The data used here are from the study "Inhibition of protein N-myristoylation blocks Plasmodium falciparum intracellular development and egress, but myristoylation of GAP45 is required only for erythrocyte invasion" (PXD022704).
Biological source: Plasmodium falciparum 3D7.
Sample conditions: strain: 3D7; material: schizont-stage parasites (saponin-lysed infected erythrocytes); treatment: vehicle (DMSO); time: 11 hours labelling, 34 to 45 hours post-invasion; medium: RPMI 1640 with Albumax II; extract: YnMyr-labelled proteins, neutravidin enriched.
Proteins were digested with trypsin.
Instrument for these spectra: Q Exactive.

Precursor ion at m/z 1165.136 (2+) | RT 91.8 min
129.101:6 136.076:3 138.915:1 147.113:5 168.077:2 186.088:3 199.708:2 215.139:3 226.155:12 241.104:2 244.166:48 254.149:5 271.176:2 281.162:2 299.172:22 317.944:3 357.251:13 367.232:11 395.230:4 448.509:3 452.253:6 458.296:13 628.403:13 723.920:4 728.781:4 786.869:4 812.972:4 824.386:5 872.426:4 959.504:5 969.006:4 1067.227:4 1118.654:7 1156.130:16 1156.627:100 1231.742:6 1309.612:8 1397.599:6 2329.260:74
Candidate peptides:
- QGLLGENEEKLDYVLGLTLPK - 99%
Modifications: none
Molecular formula: C105H173N25O34
Backbone bonds with an ion: 10 of 20
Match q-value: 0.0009
Species: Plasmodium falciparum
Precursor neutral mass: 2328.257 Da
Fragment matches:
* 129.101 = y1-H2O
* 136.076 = imm(Y)
* 147.113 = y1
* 168.077 = b2-H2O
* 186.088 = b2
* 215.139 = LT internal
* 226.155 = y2-H2O
* 244.166 = y2
* 271.176 = a3
* 281.162 = b3-H2O
* 299.172 = b3
* 357.251 = y3
* 395.230 = b4-NH3
* 452.253 = b5-NH3
* 458.296 = y4
* 628.403 = y6
* 824.386 = b8-NH3
* 959.504 = y17++
* 1118.654 = y10
* 1156.130 = precursor-H2O++
* 1156.627 = precursor-NH3++
* 1231.742 = y11
* 1309.612 = b12-NH3
* 2329.260 = precursor